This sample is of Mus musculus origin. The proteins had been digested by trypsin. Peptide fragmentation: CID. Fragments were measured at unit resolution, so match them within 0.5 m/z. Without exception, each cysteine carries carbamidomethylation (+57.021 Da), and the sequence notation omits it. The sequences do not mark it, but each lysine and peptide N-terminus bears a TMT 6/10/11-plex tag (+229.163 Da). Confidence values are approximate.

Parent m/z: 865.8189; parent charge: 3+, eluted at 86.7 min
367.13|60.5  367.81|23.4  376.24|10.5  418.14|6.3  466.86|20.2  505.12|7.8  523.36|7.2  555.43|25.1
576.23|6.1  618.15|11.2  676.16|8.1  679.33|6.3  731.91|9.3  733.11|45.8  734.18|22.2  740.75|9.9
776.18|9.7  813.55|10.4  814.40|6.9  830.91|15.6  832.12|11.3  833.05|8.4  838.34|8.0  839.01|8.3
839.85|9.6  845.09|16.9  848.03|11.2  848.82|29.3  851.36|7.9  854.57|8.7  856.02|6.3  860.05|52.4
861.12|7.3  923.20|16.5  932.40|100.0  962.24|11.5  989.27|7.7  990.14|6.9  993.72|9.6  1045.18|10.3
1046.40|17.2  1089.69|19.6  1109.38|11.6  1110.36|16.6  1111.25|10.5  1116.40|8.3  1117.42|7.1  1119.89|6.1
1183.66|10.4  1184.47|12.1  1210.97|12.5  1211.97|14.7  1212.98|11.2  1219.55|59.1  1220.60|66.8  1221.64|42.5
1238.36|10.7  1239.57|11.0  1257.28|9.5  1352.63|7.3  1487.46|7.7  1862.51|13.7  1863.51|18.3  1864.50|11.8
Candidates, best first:
  GMSIDQALAQLEFNDKK | 0.99
Modified residues: only the fixed ones
Calculated monoisotopic mass: 2594.4347 Da
Error: +0.1 ppm
Explained intensity: 33%
Bond coverage: 11 of 16
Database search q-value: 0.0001
Source protein: Large ribosomal subunit protein uL22m (Mrpl22, Q8BU88)
Organism: Mus musculus
Measured neutral mass: 2594.435 Da
Residues whose order the peaks leave open: G1-M2, D5-L8, N14-D15
Fragment matches: 367.13 [y2(2+) or b5(2+)]; 733.11 [b5 or y2]; 555.43 [y10(3+) or y5(2+)]; 1089.69 [y15(2+)]; 1863.51 [b15 M+1]; 1046.40 [y14(2+)]; 1110.36 [b16(2+)]; 1862.51 [b15]; 1109.38 [y5]; 962.24 [y4]; 618.15 [b4]; 1238.36 [y6]; 376.24 [y1]; 1045.18 [b8]; 740.75 [y8(2+)]; 776.18 [y9(2+)]; 1116.40 [b9]; 676.16 [y7(2+)]; 505.12 [b3]; 989.27 [y13(2+)]; 523.36 [b8(2+)]; 1117.42 [b9 M+1]; 679.33 [b11(2+)]; 418.14 [b2]